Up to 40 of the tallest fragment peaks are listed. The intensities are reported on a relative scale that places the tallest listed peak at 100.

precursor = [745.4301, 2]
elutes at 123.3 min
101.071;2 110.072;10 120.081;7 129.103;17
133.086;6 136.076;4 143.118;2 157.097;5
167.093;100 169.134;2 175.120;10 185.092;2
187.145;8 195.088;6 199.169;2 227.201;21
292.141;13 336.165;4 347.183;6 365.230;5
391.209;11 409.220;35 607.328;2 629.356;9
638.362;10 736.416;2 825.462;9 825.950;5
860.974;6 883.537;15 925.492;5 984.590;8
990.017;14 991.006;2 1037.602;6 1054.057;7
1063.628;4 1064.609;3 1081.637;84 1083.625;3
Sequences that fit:
1) TLH[Carbamidomethyl]PTPGTLVQLR	90%
Formula: C66H112N20O19
Theoretical neutral mass: 1488.8413 Da
Bonds covered: 5 of 12
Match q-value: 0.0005
Protein: Alpha-1-B glycoprotein (A1BG, A0A8I3MIF9)
Location: 410-422
Taxon: Canis lupus
Precursor neutral mass: 1488.846 Da
Matched peaks: y10 at 1081.637, b3 at 409.220, y8 at 883.537, internal H[Carbamidomethyl]P at 292.141, b3-H2O at 391.209, Imm-H at 110.072, y11++ at 638.362, y1 at 175.120, y11-H2O++ at 629.356, a2 at 187.145, y9 at 984.590, y10-H2O at 1063.628, y10-NH3 at 1064.609, precursor-H2O++ at 736.416, Imm-Q at 101.071

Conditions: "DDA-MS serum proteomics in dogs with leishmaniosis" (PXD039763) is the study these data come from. Origin (species): Canis lupus familiaris. Sample details: material: serum; extract: SCX elution 100 mM NH4HCO3. Digestion protease: trypsin. Spectra were acquired on Q Exactive.